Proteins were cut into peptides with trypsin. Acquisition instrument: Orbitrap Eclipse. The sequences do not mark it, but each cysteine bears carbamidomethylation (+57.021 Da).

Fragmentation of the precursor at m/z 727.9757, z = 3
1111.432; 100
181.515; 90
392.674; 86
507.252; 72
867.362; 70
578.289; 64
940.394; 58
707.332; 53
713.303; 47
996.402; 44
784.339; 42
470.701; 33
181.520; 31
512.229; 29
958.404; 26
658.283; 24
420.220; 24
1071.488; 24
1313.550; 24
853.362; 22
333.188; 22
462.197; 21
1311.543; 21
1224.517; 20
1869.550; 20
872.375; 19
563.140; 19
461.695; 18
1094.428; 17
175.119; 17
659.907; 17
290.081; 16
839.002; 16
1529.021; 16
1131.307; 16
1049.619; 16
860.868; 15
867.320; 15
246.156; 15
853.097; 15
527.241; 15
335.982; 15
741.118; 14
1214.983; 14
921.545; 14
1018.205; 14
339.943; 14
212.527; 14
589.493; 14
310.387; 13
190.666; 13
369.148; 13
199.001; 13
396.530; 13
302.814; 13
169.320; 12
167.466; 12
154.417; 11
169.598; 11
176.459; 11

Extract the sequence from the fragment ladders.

The precursor has m/z 727.9757 and charge 3+, which gives a neutral mass of 2180.905 Da.

Stepping through the y ions from the C-terminus, beginning from water plus a proton (19.018):
y1 175.119: +156.101 = R
y2 246.156: +71.037 = A
y3 333.188: +87.032 = S
y4 420.220: +87.032 = S
y5 507.252: +87.032 = S
y6 578.289: +71.037 = A
y7 707.332: +129.043 = E
y8 867.362: +160.030 = C(+57.02)
y9 996.402: +129.040 = E
y10 1111.432: +115.030 = D
y11 1224.517: +113.085 = L/I
y12 1311.543: +87.026 = S
Subtracting the last y ion from MH+: 870.37 = an unassigned stretch

b series read N-terminus first; origin at a proton (1.007):
b 512.229: +511.222 = an unassigned stretch
b 713.303: +201.074 = tentatively N + S, order unknown
b 784.339: +71.036 = A
b 958.404: +174.065 = tentatively S + S
b 1071.488: +113.084 = L/I

Across the two ladders, b 784.339 to the complement of y 1311.543: 87.04 = S

Putting the steps together: [511.222][201.074]ASSLDECEASSSAR. This is not a full sequence. Read L as L or I.

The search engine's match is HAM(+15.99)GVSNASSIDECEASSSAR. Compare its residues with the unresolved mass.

511.222 = HAM(+15.99)GV (calculated 511.221)
201.074 = SN (calculated 201.075)
Peptide mass: 2180.906 Da (calculated).

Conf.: confident
Fragment assignments: 175.119 (y1) | 246.156 (y2) | 333.188 (y3) | 420.220 (y4) | 507.252 (y5) | 578.289 (y6) | 707.332 (y7) | 867.362 (y8) | 996.402 (y9) | 1111.432 (y10) | 1224.517 (y11) | 1311.543 (y12) | 512.229 (b5) | 713.303 (b7) | 784.339 (b8) | 392.674 (b8^2+) | 958.404 (b10) | 1071.488 (b11) | 658.283 (b13^2+) | 853.362 (b9-18) | 940.394 (b10-18) | 470.701 (b10-18^2+) | 527.241 (b11-18^2+) | 290.081 (internal EC)